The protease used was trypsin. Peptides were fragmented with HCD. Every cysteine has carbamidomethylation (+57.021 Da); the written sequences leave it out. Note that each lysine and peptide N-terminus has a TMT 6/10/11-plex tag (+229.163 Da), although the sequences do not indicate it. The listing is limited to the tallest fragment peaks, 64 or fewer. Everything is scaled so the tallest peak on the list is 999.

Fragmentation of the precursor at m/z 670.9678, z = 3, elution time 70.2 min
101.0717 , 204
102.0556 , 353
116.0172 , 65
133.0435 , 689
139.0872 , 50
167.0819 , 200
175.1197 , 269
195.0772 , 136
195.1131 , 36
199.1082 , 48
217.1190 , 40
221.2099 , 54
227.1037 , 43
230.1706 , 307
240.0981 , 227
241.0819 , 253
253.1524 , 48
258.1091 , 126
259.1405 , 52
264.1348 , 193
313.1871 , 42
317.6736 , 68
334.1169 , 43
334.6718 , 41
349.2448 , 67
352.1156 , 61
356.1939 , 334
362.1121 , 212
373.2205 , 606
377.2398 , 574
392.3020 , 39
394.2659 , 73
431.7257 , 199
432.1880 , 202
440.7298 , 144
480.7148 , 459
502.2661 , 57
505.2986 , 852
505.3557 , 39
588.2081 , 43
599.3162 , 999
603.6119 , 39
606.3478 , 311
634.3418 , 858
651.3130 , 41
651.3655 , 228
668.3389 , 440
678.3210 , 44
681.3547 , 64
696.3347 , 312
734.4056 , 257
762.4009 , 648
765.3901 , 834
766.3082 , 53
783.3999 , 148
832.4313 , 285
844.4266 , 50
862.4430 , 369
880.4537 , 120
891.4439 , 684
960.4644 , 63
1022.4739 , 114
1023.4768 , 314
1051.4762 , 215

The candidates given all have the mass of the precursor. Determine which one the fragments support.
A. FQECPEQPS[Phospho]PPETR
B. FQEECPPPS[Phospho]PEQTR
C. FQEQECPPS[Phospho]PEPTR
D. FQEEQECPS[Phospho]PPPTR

C. Matched ions (b and y): 8 for A, 4 for B, 13 for C and 6 for D.

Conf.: 99%
Ion assignments:
175.1197 y1 +R
373.2205 y3 +PT
502.2661 y4 +E
599.3162 y5 +P
766.3082 y6 +S[Phospho]
432.1880 y7++ +P
480.7148 y8++ +P
377.2398 b1 +F
505.2986 b2 +Q
634.3418 b3 +E
762.4009 b4 +Q
891.4439 b5 +E
1051.4762 b6 +C
259.1405 y2-NH3
356.1939 y3-NH3
668.3389 y6-H3PO4
334.6718 y6-H3PO4++
765.3901 y7-H3PO4
862.4430 y8-H3PO4
431.7257 y8-H3PO4++
1022.4739 y9-H3PO4
349.2448 a1
606.3478 a3
734.4056 a4
1023.4768 a6
195.1131 int(PP)
199.1082 int(PT)
227.1037 int(PE)
240.0981 int(QE-H2O)
258.1091 int(QE)
362.1121 int(PPS[Phospho])
588.2081 int(PPS[Phospho]PE)
101.0717 immonium Q
102.0556 immonium E
133.0435 immonium C(cam)
230.1706 cleaved tag